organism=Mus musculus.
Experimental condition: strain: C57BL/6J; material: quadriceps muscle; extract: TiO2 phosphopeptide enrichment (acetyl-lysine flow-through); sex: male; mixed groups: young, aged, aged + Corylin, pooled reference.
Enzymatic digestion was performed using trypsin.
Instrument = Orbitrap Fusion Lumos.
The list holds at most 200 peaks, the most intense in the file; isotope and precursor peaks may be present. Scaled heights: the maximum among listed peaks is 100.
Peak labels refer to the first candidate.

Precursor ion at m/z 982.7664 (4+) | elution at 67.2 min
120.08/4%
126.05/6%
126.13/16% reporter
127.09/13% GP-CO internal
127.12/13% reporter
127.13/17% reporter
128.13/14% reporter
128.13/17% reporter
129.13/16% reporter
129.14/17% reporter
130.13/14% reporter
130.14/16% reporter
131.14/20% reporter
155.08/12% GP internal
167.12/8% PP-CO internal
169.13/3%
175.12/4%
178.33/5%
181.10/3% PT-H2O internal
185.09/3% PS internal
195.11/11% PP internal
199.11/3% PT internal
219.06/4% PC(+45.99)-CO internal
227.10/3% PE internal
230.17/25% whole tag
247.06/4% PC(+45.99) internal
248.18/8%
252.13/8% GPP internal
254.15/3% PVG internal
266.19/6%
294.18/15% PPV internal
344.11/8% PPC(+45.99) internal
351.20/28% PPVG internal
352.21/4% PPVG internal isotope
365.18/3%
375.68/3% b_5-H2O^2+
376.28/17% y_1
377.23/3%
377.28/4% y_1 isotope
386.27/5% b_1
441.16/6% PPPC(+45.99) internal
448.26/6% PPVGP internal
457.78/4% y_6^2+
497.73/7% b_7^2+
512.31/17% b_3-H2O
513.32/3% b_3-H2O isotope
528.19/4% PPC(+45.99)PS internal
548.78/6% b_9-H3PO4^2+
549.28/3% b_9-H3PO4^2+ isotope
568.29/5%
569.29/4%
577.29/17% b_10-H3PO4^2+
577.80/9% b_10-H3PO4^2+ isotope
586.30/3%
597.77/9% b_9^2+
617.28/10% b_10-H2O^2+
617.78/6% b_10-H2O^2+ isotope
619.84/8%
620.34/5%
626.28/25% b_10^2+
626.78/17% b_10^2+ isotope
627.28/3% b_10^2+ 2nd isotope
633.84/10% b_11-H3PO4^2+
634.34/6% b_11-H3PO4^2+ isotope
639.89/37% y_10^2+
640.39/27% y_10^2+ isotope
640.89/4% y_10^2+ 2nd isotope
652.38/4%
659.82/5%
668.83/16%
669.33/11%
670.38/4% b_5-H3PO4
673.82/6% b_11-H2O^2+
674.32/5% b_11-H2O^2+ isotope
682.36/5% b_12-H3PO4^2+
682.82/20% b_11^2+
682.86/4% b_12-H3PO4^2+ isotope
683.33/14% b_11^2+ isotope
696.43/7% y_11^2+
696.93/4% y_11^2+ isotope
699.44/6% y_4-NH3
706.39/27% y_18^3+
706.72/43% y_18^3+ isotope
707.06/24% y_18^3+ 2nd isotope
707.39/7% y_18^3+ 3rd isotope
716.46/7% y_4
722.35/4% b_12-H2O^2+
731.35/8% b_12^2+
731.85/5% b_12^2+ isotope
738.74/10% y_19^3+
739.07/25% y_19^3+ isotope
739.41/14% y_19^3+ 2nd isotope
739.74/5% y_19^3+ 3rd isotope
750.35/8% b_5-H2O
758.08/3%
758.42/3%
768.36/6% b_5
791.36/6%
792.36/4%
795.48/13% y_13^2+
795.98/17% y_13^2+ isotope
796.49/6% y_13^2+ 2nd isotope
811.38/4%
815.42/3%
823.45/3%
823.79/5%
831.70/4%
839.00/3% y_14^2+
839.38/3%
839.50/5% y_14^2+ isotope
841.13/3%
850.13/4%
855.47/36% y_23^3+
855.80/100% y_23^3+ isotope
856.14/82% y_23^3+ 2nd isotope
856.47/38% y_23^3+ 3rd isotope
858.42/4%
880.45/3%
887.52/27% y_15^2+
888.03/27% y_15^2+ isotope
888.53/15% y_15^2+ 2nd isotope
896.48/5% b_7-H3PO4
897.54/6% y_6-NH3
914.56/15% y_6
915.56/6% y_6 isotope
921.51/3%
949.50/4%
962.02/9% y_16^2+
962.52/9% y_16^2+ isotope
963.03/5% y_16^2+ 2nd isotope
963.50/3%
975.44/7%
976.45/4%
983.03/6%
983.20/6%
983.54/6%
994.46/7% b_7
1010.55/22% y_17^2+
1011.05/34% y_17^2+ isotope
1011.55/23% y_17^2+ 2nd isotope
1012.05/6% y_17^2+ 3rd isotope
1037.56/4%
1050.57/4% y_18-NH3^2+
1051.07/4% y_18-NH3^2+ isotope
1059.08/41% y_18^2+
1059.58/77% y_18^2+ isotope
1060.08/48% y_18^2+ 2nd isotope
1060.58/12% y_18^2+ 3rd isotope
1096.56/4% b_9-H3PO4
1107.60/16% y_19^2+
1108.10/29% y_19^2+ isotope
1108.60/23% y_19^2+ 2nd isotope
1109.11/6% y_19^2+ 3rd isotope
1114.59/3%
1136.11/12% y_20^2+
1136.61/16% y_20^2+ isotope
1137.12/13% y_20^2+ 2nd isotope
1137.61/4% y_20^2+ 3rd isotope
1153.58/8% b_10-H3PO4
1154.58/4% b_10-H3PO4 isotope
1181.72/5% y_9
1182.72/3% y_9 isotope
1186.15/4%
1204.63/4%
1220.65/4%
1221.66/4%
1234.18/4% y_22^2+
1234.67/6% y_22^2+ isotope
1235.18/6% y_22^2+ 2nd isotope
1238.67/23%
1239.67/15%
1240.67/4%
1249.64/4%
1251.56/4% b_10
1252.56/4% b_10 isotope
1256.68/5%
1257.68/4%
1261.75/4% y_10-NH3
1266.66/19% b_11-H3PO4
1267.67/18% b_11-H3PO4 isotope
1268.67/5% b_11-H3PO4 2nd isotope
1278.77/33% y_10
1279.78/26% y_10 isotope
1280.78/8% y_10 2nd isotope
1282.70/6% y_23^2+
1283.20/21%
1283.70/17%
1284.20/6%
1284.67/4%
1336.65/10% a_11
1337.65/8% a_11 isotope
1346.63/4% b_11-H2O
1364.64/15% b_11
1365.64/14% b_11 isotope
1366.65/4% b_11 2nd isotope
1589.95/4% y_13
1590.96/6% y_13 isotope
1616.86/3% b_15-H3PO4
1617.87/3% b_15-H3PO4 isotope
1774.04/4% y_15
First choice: (+229.16)-RGSGT(+79.97)PEAEGLPPVGPPPC(+45.99)PSPTLPGPLPTPSRK(+229.16)
Confidence: uncertain
Also possible: (+229.16)-RGS(+79.97)GTPEAEGLPPVGPPPC(+45.99)PSPTLPGPLPTPSRK(+229.16), uncertain
Positional isomers that this scan does not fully resolve.
Measured neutral mass: 3927.036 Da